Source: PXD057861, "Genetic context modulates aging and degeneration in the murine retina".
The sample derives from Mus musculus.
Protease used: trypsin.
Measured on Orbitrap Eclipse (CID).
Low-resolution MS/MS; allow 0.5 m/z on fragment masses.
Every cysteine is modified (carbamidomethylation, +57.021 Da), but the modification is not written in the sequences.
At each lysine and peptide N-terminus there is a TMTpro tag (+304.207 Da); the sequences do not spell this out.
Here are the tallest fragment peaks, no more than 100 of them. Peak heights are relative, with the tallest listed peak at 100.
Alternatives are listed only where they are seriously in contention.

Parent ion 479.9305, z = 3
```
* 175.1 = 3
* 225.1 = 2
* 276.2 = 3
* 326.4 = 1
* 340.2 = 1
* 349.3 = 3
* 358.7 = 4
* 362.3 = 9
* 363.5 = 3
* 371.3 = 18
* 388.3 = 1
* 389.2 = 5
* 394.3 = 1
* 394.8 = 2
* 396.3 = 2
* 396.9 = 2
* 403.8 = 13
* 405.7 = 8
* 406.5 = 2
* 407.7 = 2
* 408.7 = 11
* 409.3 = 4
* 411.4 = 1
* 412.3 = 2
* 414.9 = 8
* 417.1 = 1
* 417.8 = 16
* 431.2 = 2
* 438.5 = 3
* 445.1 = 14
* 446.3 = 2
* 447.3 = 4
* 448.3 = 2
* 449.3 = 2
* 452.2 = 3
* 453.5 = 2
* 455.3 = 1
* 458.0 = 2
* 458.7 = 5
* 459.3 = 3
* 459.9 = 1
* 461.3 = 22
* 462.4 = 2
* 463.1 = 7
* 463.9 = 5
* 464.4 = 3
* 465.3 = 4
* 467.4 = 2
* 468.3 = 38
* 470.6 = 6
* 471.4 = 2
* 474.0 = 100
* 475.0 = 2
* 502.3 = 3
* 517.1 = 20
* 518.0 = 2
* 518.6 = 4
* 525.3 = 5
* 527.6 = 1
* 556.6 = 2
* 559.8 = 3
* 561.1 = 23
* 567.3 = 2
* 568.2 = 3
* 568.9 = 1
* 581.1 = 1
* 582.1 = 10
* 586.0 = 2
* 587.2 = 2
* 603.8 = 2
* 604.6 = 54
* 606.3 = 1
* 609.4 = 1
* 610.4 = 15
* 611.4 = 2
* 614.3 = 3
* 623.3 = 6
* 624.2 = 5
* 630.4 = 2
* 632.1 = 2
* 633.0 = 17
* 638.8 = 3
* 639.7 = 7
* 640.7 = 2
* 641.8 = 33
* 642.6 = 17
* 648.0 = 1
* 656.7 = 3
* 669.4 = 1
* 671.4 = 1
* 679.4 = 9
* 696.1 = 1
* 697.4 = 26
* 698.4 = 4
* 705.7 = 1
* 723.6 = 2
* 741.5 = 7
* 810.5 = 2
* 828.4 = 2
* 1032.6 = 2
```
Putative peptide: TGFSHSQITR
Confidence: high, 99%
PTMs: only the fixed ones; Chemical formula: C56[13C]7H101N17[15N]2O19; Matched intensity: 52%; Bonds covered: 7 of 9; Source protein: Calcineurin B homologous protein 1 (Chp1, P61022); Residues: 21-30; Residues whose order the peaks leave open: T1-F3
Annotation:
175.1	y1
276.2	y2
389.2	y3
604.6	y5
741.5	y6
828.4	y7
414.9	y7²⁺
610.4	b3
697.4	b4
417.8	b5²⁺
461.3	b6²⁺
525.3	b7²⁺
582.1	b8²⁺
362.3	y6-H2O²⁺
405.7	y7-H2O²⁺
679.4	b4-H2O
408.7	b5-H2O²⁺
371.3	y6²⁺ or y3-H2O
517.1	y4 or y9²⁺
474.0	prec-H2O³⁺
611.4	b3 M+1
698.4	b4 M+1